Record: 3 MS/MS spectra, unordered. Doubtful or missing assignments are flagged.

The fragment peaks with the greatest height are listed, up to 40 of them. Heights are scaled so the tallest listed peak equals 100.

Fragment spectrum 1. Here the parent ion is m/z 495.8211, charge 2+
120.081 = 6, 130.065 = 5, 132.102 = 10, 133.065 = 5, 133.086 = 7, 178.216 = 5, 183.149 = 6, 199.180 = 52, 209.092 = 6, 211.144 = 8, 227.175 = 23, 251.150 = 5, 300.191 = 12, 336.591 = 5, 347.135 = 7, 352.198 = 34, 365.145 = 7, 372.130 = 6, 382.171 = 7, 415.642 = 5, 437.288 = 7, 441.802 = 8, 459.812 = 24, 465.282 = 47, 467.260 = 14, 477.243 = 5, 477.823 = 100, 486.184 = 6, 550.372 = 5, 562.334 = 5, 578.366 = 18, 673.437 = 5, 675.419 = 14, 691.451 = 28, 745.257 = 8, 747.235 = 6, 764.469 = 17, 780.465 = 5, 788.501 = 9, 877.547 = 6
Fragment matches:
mz,ion
300.191,y3 +PLA
764.469,y7
877.547,y8 +L
227.175,b2 +LL
578.366,b5 +LTH
691.451,b6 +L
788.501,b7 +P
673.437,b6-H2O
199.180,a2
550.372,a5
352.198,internal LTH
465.282,internal LLTH
Hits: {"LLLTHLPLA": "50%", "LLTHLPLAL": "45%"}
The fragments do not clearly separate these candidates.

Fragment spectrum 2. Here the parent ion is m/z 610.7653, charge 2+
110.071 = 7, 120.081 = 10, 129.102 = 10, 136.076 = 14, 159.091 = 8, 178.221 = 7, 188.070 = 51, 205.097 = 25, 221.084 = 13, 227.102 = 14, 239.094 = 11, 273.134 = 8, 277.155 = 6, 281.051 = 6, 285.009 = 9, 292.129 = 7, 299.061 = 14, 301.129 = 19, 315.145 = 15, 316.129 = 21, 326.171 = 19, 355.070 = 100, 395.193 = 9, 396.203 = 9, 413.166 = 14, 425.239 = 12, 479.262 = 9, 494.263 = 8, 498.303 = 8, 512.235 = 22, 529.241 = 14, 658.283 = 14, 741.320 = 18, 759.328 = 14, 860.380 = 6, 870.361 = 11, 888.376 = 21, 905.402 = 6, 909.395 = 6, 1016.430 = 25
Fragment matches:
mz,ion
205.097,y1 +W
301.129,b2 +HY
529.241,b4 +LD
658.283,b5 +E
759.328,b6 +T
888.376,b7 +E
1016.430,b8 +Q
315.145,y2-H2O
316.129,y2-NH3
396.203,b3-H2O
741.320,b6-H2O
870.361,b7-H2O
273.134,a2
860.380,a7
110.071,imm(H)
136.076,imm(Y)
159.091,imm(W)
Hits: {"HYLDETEQW": "99%"}
Elemental formula: C55H73N13O19; Taxon: Homo sapiens

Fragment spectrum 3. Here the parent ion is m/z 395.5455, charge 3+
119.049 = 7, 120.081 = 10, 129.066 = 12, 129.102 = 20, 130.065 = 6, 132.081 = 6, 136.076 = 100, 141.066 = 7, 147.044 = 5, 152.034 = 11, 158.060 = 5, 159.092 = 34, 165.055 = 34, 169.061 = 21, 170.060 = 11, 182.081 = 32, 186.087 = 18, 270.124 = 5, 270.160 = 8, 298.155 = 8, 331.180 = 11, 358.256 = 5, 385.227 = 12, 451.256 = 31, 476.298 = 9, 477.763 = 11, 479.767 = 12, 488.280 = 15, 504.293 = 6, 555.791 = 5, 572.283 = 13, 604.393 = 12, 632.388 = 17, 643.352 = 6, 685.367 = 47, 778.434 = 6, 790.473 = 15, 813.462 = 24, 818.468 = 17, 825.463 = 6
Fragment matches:
mz,ion
182.081,y1 +Y
572.283,y4 +RAY
685.367,y5 +I
813.462,y6 +K
186.087,b2 +GQ
385.227,b6^2+
555.791,y8-NH3^2+
169.061,b2-NH3
504.293,internal IRAY
136.076,imm(Y)
159.092,imm(W)
Hits: {"GQWKIRAYY": "99%"}
Elemental formula: C57H81N15O13; Taxon: Homo sapiens

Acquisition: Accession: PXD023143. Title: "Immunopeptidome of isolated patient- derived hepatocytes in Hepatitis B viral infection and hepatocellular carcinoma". organism=Homo sapiens. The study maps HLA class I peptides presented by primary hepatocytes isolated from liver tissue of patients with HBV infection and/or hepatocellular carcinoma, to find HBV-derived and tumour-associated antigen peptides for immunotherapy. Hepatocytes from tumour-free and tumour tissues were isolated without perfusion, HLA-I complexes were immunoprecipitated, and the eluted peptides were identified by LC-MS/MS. A protease was not used on the sample before the peptides were measured. The measurements used Orbitrap Fusion Lumos as the mass spectrometer and HCD for fragmentation.